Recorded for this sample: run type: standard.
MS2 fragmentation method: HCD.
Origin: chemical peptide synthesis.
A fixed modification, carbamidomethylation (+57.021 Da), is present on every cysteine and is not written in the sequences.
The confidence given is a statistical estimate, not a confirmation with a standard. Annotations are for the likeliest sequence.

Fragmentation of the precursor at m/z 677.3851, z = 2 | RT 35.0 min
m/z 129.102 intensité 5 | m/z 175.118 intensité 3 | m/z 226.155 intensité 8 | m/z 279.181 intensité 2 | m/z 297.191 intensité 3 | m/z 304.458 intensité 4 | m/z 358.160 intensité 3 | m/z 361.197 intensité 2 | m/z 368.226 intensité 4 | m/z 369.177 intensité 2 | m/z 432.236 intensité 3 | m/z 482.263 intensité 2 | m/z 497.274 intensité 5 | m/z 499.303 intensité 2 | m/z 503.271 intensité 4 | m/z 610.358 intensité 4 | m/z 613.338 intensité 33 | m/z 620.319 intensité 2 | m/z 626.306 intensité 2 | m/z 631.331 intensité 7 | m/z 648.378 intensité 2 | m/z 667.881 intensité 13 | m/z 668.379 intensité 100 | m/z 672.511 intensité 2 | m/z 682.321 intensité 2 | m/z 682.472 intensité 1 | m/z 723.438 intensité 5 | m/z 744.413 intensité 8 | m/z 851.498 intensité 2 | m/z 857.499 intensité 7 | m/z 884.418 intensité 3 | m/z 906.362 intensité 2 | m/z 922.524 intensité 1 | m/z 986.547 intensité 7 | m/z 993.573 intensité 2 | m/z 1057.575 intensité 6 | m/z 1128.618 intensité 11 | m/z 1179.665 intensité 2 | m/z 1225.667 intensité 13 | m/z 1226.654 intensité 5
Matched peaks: {"y1 +R": 175.118, "y2 +W": 361.197, "y3 +A": 432.236, "y4 +A": 503.271, "y5 +Q": 631.331, "y6 +I": 744.413, "y7 +L": 857.499, "y8 +E": 986.547, "y9 +A": 1057.575, "y10 +A": 1128.618, "y11 +P": 1225.667, "y11(2+)": 613.338, "b2 +KP": 226.155, "b3 +A": 297.191, "b4 +A": 368.226, "b5 +E": 497.274, "b6 +L": 610.358, "b7 +I": 723.438, "b8 +Q": 851.498, "b9 +A": 922.524, "b10 +A": 993.573, "b11 +W": 1179.665, "b3-H2O": 279.181, "parent-H2O(2+)": 668.379, "int(PAAE)": 369.177, "int(PAAEL)": 482.263}
Putative peptide: KPAAELIQAAWR [very strong]
Formula: C62H100N18O16; Precursor error: -0.6 ppm; Bond coverage: 11 of 11; Measured neutral mass: 1352.756 Da